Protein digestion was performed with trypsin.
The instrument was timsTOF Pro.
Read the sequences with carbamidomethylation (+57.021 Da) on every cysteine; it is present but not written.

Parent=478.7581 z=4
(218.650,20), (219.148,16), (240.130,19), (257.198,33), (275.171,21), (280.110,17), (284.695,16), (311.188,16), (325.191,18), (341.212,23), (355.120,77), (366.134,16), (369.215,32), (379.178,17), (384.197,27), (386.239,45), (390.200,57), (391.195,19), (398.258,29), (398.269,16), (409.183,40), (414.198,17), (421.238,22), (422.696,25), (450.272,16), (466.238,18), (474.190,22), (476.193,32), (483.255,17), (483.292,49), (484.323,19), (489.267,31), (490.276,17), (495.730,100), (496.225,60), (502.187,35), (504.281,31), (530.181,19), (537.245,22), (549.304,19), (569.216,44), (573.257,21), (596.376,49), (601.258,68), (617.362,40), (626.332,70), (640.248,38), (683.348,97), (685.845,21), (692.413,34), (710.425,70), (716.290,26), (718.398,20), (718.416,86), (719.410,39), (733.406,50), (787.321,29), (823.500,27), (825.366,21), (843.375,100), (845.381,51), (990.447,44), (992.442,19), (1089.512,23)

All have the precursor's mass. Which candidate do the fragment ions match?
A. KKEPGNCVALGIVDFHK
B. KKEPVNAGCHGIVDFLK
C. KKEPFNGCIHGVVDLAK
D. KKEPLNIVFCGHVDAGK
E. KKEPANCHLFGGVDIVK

KKEPLNIVFCGHVDAGK (D). Compare the matched b and y ions: 3 for A, 4 for B, 3 for C, 15 for D and 3 for E.

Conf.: very high
Labelled peaks: 257.198 -> b2, 275.171 -> y3, 355.120 -> internal CGH, 369.215 -> b3-NH3, 386.239 -> b3, 390.200 -> y4, 409.183 -> internal GHVD, 483.292 -> b4, 489.267 -> y5, 495.730 -> y9++, 502.187 -> internal FCGH, 596.376 -> b5, 626.332 -> y6, 683.348 -> y7, 692.413 -> b6-H2O, 710.425 -> b6, 823.500 -> b7, 825.366 -> y8-H2O, 843.375 -> y8, 990.447 -> y9, 1089.512 -> y10